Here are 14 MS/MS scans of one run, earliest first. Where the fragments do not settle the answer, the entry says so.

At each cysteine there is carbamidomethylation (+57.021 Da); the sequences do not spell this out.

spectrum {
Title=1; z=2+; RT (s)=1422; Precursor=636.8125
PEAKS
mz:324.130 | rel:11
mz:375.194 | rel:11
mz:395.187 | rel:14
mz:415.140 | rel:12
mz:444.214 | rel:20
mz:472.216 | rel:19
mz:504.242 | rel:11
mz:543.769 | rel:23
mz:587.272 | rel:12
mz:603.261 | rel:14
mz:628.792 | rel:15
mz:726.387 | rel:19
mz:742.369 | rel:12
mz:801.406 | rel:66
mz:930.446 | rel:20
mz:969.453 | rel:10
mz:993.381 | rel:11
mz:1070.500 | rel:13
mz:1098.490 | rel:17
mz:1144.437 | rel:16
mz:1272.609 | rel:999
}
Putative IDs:
1. GEREPVTEAER (90%)
Identified fragments:
  375.19 y(3)
  504.24 y(4)
  801.41 y(7)
  930.45 y(8)
  543.77 y(9)++
  472.22 b(4)
  969.45 b(9)
  1098.49 b(10)
  587.27 y(5)-H2O
  444.21 a(4)
  1070.50 a(10)
  1272.61 parent

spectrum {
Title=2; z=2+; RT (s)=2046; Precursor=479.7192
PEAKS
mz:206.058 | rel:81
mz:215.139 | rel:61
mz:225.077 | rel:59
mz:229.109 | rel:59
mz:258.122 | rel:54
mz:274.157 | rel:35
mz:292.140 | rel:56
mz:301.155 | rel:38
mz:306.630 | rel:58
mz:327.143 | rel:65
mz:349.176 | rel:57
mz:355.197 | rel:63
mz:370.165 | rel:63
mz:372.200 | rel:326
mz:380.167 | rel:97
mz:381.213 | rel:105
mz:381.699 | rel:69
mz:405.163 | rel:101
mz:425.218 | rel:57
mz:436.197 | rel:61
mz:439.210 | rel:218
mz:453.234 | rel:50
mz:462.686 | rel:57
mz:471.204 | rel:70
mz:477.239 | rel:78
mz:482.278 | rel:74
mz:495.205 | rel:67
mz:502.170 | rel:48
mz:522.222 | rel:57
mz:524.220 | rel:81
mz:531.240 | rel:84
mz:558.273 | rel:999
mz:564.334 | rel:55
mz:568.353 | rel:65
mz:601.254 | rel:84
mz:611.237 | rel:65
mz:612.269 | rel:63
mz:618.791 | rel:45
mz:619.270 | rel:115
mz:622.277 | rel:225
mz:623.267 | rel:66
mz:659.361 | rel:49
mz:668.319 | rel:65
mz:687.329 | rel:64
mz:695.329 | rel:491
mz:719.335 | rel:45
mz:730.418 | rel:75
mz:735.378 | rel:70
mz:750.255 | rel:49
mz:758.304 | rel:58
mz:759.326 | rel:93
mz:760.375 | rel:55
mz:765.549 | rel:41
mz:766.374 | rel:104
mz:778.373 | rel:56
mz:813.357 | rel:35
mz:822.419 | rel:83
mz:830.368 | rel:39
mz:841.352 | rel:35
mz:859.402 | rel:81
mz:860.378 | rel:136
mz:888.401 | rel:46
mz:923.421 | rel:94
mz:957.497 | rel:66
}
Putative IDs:
1. QAHWNM[Oxidation]R (90%)
Identified fragments:
  436.20 y(3)
  622.28 y(4)
  759.33 y(5)
  380.17 y(5)++
  830.37 y(6)
  372.20 y(3)-CH4SO
  558.27 y(4)-CH4SO
  695.33 y(5)-CH4SO
  766.37 y(6)-CH4SO
  813.36 y(6)-NH3
  619.27 b(5)-H2O
  471.20 parent-NH3++

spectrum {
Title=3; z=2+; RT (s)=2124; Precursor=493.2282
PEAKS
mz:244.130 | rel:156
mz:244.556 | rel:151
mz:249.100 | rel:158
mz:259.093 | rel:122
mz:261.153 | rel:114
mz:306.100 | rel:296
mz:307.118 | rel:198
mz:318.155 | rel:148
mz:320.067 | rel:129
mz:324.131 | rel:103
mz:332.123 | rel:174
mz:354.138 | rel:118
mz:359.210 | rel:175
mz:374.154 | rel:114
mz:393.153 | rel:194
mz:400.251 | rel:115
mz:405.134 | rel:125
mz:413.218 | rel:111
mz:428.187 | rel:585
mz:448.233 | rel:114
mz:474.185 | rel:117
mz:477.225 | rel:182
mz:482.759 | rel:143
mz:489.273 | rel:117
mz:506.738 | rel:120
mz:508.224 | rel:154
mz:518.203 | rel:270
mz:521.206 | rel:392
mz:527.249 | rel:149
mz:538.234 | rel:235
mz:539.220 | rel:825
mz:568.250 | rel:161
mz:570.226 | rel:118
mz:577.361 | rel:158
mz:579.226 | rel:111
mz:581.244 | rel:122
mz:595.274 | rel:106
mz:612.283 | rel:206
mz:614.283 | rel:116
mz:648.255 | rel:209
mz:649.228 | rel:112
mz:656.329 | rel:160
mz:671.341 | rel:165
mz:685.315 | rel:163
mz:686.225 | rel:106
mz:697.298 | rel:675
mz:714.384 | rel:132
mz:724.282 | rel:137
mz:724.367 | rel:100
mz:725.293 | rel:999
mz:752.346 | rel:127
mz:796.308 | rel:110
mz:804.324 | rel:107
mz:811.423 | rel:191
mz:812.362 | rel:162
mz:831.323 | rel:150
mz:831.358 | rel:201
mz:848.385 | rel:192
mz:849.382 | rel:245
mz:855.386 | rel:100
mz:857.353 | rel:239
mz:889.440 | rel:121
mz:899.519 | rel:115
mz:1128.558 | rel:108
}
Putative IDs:
1. HGESQWNK (90%)
Identified fragments:
  261.15 y(2)
  848.39 y(7)
  324.13 b(3)
  539.22 b(5)
  725.29 b(6)
  244.13 y(2)-NH3
  831.36 y(7)-NH3
  393.15 b(4)-H2O
  521.21 b(5)-H2O
  697.30 a(6)

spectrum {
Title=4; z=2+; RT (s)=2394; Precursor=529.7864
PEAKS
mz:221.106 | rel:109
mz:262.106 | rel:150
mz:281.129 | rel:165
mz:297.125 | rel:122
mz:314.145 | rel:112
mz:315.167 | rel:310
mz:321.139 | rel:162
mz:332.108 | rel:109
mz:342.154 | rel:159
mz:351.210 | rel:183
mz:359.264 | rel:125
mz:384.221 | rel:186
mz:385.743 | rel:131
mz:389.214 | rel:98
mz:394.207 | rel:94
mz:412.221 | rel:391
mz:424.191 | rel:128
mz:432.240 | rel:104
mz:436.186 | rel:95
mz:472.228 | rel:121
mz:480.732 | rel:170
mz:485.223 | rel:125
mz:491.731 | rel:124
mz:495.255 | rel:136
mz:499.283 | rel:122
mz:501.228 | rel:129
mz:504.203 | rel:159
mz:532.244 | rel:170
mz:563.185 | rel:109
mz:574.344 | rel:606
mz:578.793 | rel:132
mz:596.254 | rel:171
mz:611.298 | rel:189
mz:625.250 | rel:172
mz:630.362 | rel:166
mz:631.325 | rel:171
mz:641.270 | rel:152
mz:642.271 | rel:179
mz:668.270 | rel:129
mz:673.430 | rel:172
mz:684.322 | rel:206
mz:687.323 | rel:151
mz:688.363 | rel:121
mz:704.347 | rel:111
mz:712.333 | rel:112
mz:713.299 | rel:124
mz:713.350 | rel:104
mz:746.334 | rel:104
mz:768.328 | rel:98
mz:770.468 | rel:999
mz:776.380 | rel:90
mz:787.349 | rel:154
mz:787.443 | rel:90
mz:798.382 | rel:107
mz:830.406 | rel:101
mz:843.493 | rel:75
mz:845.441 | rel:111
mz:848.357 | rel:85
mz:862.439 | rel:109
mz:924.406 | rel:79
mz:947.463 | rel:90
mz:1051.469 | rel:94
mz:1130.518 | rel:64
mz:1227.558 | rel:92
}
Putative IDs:
1. AGCPVSQVLK (90%)
Identified fragments:
  359.26 y(3)
  673.43 y(6)
  770.47 y(7)
  385.74 y(7)++
  485.22 b(5)

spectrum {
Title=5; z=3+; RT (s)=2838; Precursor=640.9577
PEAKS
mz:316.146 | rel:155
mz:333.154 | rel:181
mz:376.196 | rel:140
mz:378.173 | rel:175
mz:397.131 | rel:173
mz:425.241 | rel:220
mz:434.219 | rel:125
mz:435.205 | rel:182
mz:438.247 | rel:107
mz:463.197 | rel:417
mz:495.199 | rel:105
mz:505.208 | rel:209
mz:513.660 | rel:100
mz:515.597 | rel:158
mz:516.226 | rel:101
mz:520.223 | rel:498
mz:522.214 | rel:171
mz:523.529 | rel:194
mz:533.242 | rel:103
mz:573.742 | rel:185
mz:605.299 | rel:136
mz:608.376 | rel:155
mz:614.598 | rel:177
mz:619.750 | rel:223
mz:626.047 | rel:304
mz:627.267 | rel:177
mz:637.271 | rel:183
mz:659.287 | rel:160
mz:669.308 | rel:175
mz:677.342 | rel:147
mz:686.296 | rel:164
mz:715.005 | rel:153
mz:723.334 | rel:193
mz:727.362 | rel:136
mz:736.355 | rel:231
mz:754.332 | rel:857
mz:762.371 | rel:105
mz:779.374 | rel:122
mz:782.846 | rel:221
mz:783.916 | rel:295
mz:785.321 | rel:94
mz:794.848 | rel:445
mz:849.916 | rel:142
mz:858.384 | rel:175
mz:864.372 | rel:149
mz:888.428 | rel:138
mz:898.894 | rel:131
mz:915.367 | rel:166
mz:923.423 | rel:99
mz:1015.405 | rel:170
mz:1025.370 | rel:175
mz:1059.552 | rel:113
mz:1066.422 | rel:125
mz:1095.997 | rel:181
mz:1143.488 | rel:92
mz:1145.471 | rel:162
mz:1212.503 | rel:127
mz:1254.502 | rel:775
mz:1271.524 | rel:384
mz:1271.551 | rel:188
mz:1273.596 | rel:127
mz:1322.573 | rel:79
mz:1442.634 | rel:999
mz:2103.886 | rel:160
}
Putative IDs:
1. QGFFAVQQTCPHCQGR (90%)
Identified fragments:
  520.22 y(4)
  754.33 y(6)
  1015.41 y(8)
  1271.52 y(10)
  794.85 y(13)++
  333.15 b(3)
  1254.50 y(10)-NH3
  627.27 y(10)-H2O++
  463.20 b(4)-NH3
  533.24 b(5)-H2O
  888.43 b(8)-H2O

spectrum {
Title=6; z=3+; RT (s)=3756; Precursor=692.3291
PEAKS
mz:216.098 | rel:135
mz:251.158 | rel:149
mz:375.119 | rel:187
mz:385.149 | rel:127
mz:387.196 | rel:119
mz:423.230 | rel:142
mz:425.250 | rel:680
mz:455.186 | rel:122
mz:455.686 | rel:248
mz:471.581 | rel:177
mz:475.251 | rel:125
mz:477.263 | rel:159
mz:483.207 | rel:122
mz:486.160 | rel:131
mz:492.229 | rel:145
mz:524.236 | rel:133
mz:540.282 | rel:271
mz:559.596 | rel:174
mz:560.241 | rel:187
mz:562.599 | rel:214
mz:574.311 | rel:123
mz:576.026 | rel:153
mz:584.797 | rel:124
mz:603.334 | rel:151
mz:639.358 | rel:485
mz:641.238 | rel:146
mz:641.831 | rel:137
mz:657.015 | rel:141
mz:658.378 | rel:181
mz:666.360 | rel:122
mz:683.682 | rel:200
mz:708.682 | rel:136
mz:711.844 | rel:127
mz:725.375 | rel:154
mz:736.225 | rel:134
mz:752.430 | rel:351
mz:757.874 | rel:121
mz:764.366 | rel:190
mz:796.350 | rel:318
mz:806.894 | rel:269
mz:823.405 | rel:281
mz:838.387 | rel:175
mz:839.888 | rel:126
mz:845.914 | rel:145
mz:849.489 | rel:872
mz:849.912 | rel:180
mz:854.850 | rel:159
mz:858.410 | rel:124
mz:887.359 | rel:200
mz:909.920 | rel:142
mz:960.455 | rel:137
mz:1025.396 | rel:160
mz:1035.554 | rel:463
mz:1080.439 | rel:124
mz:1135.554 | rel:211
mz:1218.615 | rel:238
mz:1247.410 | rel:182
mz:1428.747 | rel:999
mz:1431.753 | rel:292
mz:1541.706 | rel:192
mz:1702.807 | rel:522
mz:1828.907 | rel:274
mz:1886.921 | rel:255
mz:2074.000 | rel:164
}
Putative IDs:
1. DNGIYCM[Oxidation]VAGEPIVDHIR (90%)
Identified fragments:
  540.28 y(4)
  639.36 y(5)
  752.43 y(6)
  849.49 y(7)
  425.25 y(7)++
  1035.55 y(9)
  603.33 y(11)++
  838.39 y(14)++
  1828.91 y(16)-NH3

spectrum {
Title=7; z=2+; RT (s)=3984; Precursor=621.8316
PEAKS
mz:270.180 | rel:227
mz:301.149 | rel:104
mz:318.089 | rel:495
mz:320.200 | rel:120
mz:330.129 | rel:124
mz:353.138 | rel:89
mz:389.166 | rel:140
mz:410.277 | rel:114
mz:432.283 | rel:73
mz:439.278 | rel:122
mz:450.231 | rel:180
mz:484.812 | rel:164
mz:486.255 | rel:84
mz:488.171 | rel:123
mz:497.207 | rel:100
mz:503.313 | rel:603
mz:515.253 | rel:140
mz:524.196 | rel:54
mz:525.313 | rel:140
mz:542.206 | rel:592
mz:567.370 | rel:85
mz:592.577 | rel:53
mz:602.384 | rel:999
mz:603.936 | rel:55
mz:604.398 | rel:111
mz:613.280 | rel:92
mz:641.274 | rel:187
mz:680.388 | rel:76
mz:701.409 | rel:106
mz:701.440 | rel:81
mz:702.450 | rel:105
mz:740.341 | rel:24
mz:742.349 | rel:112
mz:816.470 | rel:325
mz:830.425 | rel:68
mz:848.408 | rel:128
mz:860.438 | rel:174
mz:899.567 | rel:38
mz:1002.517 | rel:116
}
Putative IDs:
1. [Gln->pyro-Glu]-QISDDVVALTAK (90%)
Identified fragments:
  432.28 y(4)
  503.31 y(5)
  602.38 y(6)
  816.47 y(8)
  542.21 b(5)
  641.27 b(6)
  740.34 b(7)
  524.20 b(5)-H2O
  613.28 a(6)
  270.18 internal VVA
  318.09 internal SDD
  330.13 internal DDV

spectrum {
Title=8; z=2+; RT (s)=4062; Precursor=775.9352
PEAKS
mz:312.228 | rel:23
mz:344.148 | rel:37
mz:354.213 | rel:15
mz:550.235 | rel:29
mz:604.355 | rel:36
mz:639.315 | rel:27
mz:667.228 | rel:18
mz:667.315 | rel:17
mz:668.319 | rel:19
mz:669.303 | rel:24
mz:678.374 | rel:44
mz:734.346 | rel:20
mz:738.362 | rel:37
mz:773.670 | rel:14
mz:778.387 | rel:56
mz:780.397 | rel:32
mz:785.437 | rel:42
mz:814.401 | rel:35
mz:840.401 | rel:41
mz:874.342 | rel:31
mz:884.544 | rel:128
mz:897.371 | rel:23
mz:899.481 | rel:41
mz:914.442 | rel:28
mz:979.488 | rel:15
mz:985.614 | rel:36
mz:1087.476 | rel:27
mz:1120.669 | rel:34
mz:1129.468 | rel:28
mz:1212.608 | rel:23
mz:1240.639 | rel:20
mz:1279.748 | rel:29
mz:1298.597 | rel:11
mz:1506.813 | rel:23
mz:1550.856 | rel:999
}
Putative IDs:
1. GTNASHVLVLIDGVR (90%)
Identified fragments:
  884.54 y(8)
  1120.67 y(10)
  604.36 y(11)++
  344.15 b(4)
  667.32 b(7)
  780.40 b(8)
  550.24 b(6)-H2O
  639.32 a(7)
  1550.86 parent

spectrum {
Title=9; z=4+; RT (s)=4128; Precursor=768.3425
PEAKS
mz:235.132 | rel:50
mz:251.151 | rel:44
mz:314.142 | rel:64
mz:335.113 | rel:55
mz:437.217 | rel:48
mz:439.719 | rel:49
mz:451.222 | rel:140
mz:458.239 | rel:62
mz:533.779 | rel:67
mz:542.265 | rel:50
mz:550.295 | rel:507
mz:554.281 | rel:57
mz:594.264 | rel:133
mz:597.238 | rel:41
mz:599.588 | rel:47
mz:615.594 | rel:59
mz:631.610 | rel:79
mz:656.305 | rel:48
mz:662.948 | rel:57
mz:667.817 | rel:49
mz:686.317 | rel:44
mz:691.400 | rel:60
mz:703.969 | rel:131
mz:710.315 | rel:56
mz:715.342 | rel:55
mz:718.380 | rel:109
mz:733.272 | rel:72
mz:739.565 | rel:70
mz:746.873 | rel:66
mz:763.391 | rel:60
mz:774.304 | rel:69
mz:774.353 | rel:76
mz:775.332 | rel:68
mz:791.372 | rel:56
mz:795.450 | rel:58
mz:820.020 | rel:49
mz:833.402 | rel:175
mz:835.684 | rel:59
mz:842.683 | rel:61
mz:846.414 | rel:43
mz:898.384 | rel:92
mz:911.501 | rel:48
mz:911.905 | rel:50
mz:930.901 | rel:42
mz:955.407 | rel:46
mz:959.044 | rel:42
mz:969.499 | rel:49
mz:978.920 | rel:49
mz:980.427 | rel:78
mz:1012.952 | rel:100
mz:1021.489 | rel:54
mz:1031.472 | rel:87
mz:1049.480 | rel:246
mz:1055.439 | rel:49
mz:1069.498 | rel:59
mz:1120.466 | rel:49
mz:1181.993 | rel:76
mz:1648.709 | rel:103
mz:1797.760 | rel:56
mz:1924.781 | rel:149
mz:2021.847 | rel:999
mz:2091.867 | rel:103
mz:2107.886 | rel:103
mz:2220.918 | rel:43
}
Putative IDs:
1. IHAEVPADESPEM[Oxidation]TEGYEGFYHLASM[Oxidation]K (90%)
Identified fragments:
  1069.50 y(9)
  774.35 y(13)++
  1648.71 y(14)
  898.38 y(15)++
  1924.78 y(16)
  2021.85 y(17)
  251.15 b(2)
  451.22 b(4)
  550.30 b(5)
  718.38 b(7)
  833.40 b(8)
  1049.48 b(10)
  2091.87 y(18)-NH3
  2220.92 y(19)-NH3
  1031.47 b(10)-H2O
  1021.49 a(10)

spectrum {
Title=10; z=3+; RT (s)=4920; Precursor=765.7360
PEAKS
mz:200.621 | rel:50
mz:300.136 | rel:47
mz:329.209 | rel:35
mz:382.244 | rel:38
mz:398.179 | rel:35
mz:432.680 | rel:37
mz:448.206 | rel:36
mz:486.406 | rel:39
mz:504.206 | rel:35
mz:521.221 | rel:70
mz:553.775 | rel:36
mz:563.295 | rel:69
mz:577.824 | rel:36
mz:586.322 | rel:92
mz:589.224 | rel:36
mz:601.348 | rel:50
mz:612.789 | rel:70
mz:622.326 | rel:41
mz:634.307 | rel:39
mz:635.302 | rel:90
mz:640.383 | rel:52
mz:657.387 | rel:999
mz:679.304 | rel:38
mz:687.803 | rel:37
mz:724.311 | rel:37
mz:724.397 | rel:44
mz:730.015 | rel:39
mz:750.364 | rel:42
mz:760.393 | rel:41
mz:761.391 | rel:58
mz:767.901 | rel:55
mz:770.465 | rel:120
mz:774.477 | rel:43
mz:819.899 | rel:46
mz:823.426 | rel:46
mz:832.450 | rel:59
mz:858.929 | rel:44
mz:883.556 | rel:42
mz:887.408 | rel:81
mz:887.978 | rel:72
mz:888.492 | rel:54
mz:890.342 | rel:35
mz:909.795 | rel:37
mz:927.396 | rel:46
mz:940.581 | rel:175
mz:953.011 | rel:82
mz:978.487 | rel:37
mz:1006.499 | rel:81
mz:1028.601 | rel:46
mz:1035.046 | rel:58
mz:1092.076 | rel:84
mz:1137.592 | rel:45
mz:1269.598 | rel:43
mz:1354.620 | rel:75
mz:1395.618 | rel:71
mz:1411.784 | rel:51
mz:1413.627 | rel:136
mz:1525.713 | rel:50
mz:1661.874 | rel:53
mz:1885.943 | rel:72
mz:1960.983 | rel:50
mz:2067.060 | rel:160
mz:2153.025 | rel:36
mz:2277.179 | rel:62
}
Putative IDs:
1. LDYELKPM[Oxidation]DFSGIIPALQTK (90%)
Identified fragments:
  657.39 y(6)
  770.47 y(7)
  883.56 y(8)
  940.58 y(9)
  1661.87 y(15)
  887.98 y(16)++
  2067.06 y(18)
  521.22 b(4)
  634.31 b(5)
  1006.50 b(8)
  1525.71 b(13)
  819.90 b(14)++
  1395.62 b(12)-NH3
  978.49 a(8)

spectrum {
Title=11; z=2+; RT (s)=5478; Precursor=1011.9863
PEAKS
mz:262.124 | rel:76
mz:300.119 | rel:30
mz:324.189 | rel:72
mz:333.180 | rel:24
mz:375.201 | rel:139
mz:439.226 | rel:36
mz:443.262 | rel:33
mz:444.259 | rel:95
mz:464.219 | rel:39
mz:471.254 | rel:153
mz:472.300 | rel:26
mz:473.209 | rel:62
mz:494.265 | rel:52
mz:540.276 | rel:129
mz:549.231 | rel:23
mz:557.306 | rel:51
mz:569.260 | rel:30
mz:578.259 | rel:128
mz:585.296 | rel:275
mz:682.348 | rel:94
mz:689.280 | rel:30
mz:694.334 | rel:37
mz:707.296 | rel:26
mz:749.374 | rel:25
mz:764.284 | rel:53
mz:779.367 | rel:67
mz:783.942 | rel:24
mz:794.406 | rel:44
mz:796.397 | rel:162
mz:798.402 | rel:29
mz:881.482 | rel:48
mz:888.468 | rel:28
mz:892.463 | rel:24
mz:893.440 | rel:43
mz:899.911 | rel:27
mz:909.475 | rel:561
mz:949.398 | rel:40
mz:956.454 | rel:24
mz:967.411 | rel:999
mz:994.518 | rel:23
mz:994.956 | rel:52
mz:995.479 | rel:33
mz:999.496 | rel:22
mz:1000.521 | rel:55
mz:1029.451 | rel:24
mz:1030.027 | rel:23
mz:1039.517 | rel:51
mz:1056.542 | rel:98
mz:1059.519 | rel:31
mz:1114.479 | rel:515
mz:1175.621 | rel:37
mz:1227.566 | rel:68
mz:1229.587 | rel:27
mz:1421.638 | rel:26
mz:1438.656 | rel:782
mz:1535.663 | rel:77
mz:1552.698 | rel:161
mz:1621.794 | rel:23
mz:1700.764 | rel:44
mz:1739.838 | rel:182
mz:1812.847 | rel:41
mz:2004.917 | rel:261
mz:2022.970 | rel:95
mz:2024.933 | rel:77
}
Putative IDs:
1. [Gln->pyro-Glu]-QVIFNPNLFPYENMEGK (99%)
Identified fragments:
  333.18 y(3)
  464.22 y(4)
  578.26 y(5)
  707.30 y(6)
  967.41 y(8)
  1114.48 y(9)
  1227.57 y(10)
  1438.66 y(12)
  1552.70 y(13)
  1812.85 y(15)
  956.45 y(16)++
  324.19 b(3)
  471.25 b(4)
  585.30 b(5)
  682.35 b(6)
  796.40 b(7)
  909.48 b(8)
  1056.54 b(9)
  689.28 y(6)-H2O
  949.40 y(8)-H2O
  549.23 y(9)-NH3++
  1421.64 y(12)-NH3
  1535.66 y(13)-NH3
  779.37 b(7)-NH3
  1039.52 b(9)-NH3
  443.26 a(4)
  557.31 a(5)
  881.48 a(8)
  375.20 internal IFN
  439.23 internal NPNL
  473.21 internal FNPN
  764.28 internal PYENME

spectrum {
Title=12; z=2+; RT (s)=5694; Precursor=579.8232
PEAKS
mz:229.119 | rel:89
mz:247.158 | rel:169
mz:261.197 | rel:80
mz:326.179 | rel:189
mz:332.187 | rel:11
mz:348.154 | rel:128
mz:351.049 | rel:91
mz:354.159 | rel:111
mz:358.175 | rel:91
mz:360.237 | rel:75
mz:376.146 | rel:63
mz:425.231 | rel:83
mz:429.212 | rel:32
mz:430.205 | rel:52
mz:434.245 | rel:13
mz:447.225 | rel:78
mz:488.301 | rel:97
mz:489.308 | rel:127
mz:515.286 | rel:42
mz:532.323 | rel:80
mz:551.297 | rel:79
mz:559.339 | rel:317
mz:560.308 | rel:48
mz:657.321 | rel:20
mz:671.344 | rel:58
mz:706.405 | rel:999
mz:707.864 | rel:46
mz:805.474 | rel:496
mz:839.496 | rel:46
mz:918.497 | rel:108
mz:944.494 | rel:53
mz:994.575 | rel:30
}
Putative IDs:
1. [Gln->pyro-Glu]-QLEVFAEVLK (90%)
Identified fragments:
  488.30 y(4)
  559.34 y(5)
  706.41 y(6)
  805.47 y(7)
  354.16 b(3)
  348.15 internal FAE

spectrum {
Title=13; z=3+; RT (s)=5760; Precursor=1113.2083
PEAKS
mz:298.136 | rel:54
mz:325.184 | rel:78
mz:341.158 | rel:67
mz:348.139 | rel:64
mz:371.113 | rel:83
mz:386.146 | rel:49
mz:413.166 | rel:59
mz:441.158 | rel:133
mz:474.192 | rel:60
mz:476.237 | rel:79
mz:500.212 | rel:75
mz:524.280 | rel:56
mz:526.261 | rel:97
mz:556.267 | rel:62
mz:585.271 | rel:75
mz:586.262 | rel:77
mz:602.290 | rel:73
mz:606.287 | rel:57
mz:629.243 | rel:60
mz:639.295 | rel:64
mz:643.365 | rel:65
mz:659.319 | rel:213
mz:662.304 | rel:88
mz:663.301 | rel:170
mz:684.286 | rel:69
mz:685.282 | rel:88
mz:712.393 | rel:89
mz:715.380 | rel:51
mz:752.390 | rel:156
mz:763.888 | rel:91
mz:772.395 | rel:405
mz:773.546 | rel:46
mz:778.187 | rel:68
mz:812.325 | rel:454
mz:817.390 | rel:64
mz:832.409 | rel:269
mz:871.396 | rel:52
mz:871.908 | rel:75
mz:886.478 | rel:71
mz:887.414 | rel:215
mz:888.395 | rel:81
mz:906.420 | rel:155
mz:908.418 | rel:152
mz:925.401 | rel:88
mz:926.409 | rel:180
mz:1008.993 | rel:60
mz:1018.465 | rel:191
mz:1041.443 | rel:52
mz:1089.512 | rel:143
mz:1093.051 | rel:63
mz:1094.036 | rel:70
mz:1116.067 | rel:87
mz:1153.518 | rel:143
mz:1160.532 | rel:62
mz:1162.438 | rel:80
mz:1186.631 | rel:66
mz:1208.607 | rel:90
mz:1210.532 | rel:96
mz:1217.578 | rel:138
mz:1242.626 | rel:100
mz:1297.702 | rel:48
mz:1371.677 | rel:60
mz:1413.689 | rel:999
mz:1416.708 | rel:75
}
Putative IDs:
1. [Gln->pyro-Glu]-QVDDLEELDIGIQAM[Oxidation]AAIPVGAAGEGIGESDVR (90%)
Identified fragments:
  476.24 y(4)
  662.30 y(6)
  832.41 y(8)
  1018.47 y(10)
  1089.51 y(11)
  1160.53 y(12)
  1217.58 y(13)
  1413.69 y(15)
  763.89 y(16)++
  1093.05 y(23)++
  441.16 b(4)
  812.33 b(7)
  925.40 b(8)
  1153.52 b(10)
  1210.53 b(11)
  298.14 a(3)
  413.17 a(4)
  325.18 internal PVGA

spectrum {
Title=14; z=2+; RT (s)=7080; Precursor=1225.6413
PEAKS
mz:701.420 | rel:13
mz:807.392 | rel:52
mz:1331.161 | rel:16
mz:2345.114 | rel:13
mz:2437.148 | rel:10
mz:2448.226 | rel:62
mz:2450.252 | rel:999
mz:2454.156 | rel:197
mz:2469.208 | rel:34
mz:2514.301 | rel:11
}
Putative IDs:
1. IDVLIFFWDPLNAVPHDPDVK (60%)
Identified fragments:
  807.39 y(7)
  701.42 b(6)

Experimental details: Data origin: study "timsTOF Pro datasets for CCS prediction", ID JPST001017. This sample is of Escherichia coli origin. Tryptic digest of Escherichia coli proteins was fractionated by strong cation exchange (SCX) StageTips and measured on a trapped ion mobility instrument. The data serve to test a model that predicts peptide collision cross section (CCS) values. Tryptic digest of E. coli proteins, SCX StageTip fractionation, LC-MS/MS on timsTOF Pro with trapped ion mobility. Recorded for this sample: run type: fraction series; extract: tryptic digest, SCX StageTip fractionation; fraction: SCX fraction 1. Enzyme used for proteolysis: trypsin. Note that the instrument was timsTOF Pro.